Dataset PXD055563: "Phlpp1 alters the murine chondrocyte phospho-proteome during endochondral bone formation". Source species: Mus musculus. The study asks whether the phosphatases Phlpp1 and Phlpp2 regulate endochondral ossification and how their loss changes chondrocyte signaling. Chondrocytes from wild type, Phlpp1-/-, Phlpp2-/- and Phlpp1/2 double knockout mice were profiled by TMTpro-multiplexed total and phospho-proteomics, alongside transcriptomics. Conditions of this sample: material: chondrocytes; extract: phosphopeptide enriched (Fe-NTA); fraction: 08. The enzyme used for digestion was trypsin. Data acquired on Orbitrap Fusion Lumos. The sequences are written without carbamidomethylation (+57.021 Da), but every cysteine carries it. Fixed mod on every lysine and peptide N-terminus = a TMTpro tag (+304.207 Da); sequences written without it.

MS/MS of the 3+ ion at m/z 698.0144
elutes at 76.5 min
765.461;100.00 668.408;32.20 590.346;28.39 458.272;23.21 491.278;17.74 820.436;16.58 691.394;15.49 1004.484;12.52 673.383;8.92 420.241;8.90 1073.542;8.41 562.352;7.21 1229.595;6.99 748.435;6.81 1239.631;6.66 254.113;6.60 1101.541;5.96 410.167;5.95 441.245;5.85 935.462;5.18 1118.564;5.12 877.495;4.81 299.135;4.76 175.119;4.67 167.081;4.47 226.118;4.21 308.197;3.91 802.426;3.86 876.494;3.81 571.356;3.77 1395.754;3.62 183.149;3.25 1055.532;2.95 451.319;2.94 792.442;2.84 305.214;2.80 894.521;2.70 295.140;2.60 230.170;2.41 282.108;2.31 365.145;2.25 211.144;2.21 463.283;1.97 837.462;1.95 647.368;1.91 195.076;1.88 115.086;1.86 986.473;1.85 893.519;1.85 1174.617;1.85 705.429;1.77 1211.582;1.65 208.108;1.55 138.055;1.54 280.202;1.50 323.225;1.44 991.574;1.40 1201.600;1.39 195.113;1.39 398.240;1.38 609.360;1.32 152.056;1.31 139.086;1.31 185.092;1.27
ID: DAVTEDS(+79.97)PQPPLPSVR
Posterior probability: 0.99
Modified residues: phosphorylation on S7 | Formula: C81[13C]7H144N21[15N]2O33P | Calculated mass: 2091.0210 Da | Share of listed intensity explained: 79% | Backbone bonds with an ion: 12 of 15
Explained peaks: 167.081 -> internal PS-H2O; 175.119 -> y1+; 183.149 -> internal PL-CO; 185.092 -> internal PS; 195.113 -> internal PP; 211.144 -> internal PL; 226.118 -> internal PQ; 305.214 -> cleaved tag; 308.197 -> internal PPL; 420.241 -> b1+; 441.245 -> y4-NH3+; 458.272 -> y4+; 463.283 -> a2+; 491.278 -> b2+; 562.352 -> a3+; 571.356 -> y5+; 590.346 -> b3+; 668.408 -> y6+; 673.383 -> b4-H2O+; 691.394 -> b4+; 748.435 -> y7-NH3+; 765.461 -> y7+; 792.442 -> a5+; 802.426 -> b5-H2O+; 820.436 -> b5+; 876.494 -> y8-NH3+; 893.519 -> y8+; 935.462 -> b6+; 1004.484 -> b7-H3PO4+; 1101.541 -> b8-H3PO4+; 1174.617 -> y11-H3PO4+; 1229.595 -> b9-H3PO4+